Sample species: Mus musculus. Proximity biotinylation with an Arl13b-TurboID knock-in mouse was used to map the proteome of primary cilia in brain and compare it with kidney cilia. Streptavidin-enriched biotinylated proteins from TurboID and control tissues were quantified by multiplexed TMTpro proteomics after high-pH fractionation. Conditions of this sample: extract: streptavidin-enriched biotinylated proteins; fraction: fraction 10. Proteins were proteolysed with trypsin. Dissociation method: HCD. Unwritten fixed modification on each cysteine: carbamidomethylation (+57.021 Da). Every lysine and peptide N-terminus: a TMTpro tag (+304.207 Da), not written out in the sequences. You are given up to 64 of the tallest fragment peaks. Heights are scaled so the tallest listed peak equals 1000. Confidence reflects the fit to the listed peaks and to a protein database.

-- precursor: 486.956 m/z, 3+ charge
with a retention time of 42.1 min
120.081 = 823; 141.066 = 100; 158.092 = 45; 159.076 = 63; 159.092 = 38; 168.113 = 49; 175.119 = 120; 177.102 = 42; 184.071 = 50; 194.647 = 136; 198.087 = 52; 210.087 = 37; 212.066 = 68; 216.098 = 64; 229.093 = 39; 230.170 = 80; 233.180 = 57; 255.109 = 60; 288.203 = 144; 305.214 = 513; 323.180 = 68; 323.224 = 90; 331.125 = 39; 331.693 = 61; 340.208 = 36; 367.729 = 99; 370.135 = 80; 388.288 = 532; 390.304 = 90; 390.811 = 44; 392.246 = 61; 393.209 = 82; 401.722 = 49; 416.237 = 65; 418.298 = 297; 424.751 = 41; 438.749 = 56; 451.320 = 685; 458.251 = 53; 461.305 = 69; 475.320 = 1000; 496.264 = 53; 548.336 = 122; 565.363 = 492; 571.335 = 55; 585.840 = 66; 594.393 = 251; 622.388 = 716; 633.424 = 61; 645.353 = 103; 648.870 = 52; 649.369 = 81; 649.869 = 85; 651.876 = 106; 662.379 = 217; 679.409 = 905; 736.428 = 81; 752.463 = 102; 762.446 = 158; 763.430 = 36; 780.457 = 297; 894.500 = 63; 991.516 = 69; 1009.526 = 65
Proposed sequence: LGFGTNNK, probability 99%
Modifications: only the fixed ones
Molecular formula: C53[13C]14H109N13[15N]4O18
Calculated mass: 1457.8488 Da
Explained intensity: 70%
Protein match: Peroxisomal N(1)-acetyl-spermine/spermidine oxidase (Paox, Q8C0L6)
Location: 308-315
Organism: Mus musculus
Peaks accounted for: 120.081 Imm-F, 141.066 int(GT-H2O), 159.076 int(GT), 198.087 int(TN-H2O), 216.098 int(TN), 229.093 int(NN), 305.214 cleaved tag, 331.693 y3-NH3^2, 340.208 y3^2, 390.304 a1, 418.298 b1, 451.320 y1, 475.320 b2, 548.336 y2-NH3, 565.363 y2, 594.393 a3, 622.388 b3, 662.379 y3-NH3, 679.409 b4, 752.463 a5, 762.446 b5-H2O, 763.430 y4-NH3, 780.457 b5, 894.500 b6, 991.516 b7-NH3